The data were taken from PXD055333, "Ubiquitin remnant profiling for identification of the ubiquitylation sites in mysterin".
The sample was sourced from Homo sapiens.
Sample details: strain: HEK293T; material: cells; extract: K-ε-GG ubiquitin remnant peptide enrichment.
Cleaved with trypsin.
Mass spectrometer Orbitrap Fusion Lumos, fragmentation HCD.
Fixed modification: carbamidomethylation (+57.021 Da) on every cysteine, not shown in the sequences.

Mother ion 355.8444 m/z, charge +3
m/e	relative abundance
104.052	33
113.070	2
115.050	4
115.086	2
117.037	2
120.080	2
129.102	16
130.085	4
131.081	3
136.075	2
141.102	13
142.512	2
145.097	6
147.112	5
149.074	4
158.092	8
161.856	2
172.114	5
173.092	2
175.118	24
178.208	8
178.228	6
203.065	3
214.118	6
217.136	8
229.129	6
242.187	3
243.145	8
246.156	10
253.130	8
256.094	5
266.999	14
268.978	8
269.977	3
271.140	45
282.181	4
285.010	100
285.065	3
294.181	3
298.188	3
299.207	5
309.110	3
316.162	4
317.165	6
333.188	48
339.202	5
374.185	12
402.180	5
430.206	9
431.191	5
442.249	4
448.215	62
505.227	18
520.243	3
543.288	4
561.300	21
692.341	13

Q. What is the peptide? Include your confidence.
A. MK(gg)MIDSAR (prob. 99%)

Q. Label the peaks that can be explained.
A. 104.052 = Imm-M | 158.092 = y1-NH3 | 175.118 = y1 | 203.065 = internal DS | 229.129 = y2-NH3 | 246.156 = y2 | 316.162 = y3-NH3 | 333.188 = y3 | 374.185 = b2 | 430.206 = y4-H2O | 431.191 = y4-NH3 | 448.215 = y4 | 505.227 = b3 | 543.288 = y5-H2O | 561.300 = y5 | 692.341 = y6

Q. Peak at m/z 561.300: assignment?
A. The ion observed at m/z 561.300 is y5. It represents the last 5 residues (IDSAR), charge 1+.

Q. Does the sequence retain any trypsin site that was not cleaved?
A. None were missed.